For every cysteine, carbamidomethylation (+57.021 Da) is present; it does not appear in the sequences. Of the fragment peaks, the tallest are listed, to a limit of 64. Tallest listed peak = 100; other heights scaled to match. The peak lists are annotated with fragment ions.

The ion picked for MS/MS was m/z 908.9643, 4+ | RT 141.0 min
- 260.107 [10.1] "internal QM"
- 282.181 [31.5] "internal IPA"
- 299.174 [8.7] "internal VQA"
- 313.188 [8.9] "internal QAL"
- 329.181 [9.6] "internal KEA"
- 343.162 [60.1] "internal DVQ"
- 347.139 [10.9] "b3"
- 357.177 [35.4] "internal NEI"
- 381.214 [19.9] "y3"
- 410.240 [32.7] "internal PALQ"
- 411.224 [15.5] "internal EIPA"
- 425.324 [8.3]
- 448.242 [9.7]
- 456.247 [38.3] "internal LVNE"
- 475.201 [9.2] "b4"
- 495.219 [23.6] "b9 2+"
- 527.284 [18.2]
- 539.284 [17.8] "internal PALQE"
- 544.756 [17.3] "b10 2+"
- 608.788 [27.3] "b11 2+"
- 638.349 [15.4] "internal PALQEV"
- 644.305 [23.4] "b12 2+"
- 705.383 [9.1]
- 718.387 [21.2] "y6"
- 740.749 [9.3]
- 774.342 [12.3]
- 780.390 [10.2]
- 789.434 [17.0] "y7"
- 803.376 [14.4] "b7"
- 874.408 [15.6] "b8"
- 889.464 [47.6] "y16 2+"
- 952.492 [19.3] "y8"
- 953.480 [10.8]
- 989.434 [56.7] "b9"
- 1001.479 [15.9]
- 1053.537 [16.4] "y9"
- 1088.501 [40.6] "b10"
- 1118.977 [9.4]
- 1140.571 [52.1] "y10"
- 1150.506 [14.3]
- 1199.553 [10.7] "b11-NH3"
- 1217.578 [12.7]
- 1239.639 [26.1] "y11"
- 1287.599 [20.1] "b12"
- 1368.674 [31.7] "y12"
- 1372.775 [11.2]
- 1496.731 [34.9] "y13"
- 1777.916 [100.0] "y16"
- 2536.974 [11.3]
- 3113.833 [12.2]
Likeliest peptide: SQMQKEAADVQALVNEIPALQEVSTYASHLYAK
Conf.: very high
Formula: C159H254N42O53S
Calculated mass: 3631.8192 Da
Precursor error: +2.4 ppm
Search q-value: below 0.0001
Protein's organism: Leishmania tarentolae

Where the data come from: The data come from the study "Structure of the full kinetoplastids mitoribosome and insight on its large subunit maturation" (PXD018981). Organisms in this study: Leishmania tarentolae and Trypanosoma cruzi cruzi. The proteins were cleaved with trypsin. Instrument: Q Exactive, HCD.